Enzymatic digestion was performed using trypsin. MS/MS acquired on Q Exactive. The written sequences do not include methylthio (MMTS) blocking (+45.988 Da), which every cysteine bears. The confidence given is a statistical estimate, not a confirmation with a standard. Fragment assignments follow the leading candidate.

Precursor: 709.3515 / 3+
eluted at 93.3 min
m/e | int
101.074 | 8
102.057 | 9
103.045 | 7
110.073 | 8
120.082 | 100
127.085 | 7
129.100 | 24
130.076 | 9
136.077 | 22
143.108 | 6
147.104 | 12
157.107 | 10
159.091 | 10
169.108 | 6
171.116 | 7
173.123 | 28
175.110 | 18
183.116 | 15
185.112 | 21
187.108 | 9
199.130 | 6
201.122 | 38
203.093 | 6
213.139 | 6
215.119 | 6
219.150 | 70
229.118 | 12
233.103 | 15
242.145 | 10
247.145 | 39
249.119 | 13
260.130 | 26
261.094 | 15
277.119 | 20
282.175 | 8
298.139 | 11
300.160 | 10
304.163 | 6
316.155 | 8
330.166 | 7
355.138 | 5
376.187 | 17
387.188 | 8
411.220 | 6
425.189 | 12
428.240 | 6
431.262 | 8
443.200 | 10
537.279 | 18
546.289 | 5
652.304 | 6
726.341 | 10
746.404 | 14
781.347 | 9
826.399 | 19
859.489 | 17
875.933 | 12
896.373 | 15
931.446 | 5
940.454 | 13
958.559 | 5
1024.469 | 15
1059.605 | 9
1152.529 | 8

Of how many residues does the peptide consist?
The peptide has 18 residues.

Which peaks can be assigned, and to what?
{"immonium F": 120.082, "immonium Y": 136.077, "y1-H2O": 157.107, "int(VS)": 187.108, "int(SL)": 201.122, "a2": 219.150, "int(EV)": 229.118, "b2": 247.145, "int(FE)": 277.119, "b3": 376.187, "int(SLAD)": 387.188, "y4": 537.279, "y5": 652.304, "y12(2+)": 726.341, "b7": 746.404, "y6": 781.347, "y14(2+)": 826.399, "y15(2+)": 875.933, "y7": 896.373, "y16-H2O(2+)": 931.446, "y16(2+)": 940.454, "y8": 1024.469, "y9": 1152.529}

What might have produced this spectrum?
VFEVSLADLQKDEDQAYR 0.99

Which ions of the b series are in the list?
b2, b3 and b7.

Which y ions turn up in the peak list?
y4, y5, y6, y7, y8, y9, y12, y14, y15 and y16.

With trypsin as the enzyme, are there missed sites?
It contains 1, located after K11.